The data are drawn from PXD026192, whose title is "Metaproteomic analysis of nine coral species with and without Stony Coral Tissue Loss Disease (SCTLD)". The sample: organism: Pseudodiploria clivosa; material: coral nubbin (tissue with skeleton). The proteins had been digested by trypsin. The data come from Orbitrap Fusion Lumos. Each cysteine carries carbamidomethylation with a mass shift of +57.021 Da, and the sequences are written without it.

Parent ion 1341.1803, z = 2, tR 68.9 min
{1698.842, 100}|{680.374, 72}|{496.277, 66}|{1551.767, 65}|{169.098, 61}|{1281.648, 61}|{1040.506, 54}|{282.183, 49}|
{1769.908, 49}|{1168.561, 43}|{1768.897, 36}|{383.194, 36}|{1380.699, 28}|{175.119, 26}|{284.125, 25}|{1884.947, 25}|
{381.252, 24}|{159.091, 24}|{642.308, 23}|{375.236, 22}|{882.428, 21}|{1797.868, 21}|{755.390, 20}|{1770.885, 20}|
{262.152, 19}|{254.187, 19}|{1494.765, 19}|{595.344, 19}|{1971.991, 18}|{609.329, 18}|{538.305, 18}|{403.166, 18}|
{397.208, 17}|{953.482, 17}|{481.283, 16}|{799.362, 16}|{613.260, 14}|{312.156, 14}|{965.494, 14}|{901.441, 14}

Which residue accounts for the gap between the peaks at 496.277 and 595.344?
A difference of 99.067 is observed; it matches valine (V), residue mass 99.068.

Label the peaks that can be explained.
y_1 +R = 175.119 | y_2 +S = 262.152 | y_3 +L = 375.236 | y_4 +Y = 538.305 | y_5 +A = 609.329 | y_6 +A = 680.374 | y_8 +SD = 882.428 | y_9 +A = 953.482 | y_10 +S = 1040.506 | y_11 +Q = 1168.561 | y_12 +I = 1281.648 | y_13 +V = 1380.699 | y_14 +N = 1494.765 | y_15 +G = 1551.767 | y_16 +F = 1698.842 | y_18 +SV = 1884.947 | y_19 +S = 1971.991 | b_3 +VDP = 312.156 | b_4 +A = 383.194 | b_5 +I = 496.277 | b_6 +V = 595.344 | b_10-H2O = 965.494 | int PA = 169.098 | int PAI = 282.183 | int DPA = 284.125 | int PAIV = 381.252 | int DPAI = 397.208

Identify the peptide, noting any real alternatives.
VDPAIVDSSVFGNVIQSASDAAYLSR [firm]

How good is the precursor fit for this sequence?
A theoretical m/z of 1341.1745 puts the error at +4.3 ppm.